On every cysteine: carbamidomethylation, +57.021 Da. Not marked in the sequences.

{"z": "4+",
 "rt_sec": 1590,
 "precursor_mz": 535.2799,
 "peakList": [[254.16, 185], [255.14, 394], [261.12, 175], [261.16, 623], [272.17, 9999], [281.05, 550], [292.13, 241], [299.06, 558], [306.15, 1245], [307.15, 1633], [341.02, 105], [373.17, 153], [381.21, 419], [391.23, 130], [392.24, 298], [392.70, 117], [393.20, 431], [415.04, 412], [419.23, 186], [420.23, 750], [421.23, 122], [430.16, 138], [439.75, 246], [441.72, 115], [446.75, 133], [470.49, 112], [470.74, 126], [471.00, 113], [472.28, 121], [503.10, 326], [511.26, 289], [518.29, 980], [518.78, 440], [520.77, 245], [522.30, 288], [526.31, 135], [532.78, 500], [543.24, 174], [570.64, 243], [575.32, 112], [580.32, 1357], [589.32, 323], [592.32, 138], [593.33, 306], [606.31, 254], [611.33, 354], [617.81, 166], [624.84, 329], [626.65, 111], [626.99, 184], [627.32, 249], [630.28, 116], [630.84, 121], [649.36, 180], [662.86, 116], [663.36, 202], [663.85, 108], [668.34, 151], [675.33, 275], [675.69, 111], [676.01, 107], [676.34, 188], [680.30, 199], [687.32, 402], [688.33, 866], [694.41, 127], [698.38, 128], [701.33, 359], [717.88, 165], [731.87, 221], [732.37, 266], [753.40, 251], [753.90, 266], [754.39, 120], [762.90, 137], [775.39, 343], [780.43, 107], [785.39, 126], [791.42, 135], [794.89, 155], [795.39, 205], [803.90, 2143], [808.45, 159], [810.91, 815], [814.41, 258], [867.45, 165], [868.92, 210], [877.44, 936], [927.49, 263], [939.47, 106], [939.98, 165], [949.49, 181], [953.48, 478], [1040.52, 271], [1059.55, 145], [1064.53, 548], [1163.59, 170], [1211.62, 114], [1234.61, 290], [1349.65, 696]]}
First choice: LFGSIDAVDRLHLAENDPR
How sure: near certain
Precursor mass error: -0.5 ppm | Matched intensity: 40% | Cleavages seen: 11 of 18 | From protein: NADH-quinone oxidoreductase subunit C (nuoC, Q1D8S6) | Protein positions: 33-51 | Species: Myxococcus xanthus
Annotated peaks: 272.17 -> y(2), 630.28 -> y(5), 701.33 -> y(6), 814.41 -> y(7), 532.78 -> y(9)++, 668.34 -> y(11)++, 717.88 -> y(12)++, 753.40 -> y(13)++, 810.91 -> y(14)++, 867.45 -> y(15)++, 939.47 -> y(17)++, 626.65 -> y(17)+++, 261.16 -> b(2), 518.29 -> b(5), 662.86 -> b(12)++, 254.16 -> y(2)-H2O, 255.14 -> y(2)-NH3, 292.13 -> int FGS, 373.17 -> int GSID, 430.16 -> int AEND, 626.99 -> y(17)+++ iso1, 627.32 -> y(17)+++ iso2, 753.90 -> y(13)++ iso1

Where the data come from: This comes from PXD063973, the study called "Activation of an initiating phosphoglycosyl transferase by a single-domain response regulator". Species of origin: Myxococcus xanthus DK 1622. Sample conditions: strain: DK1622 background; material: cells. Cleavage enzyme: trypsin. Spectra from Orbitrap Exploris 480, fragmentation method HCD.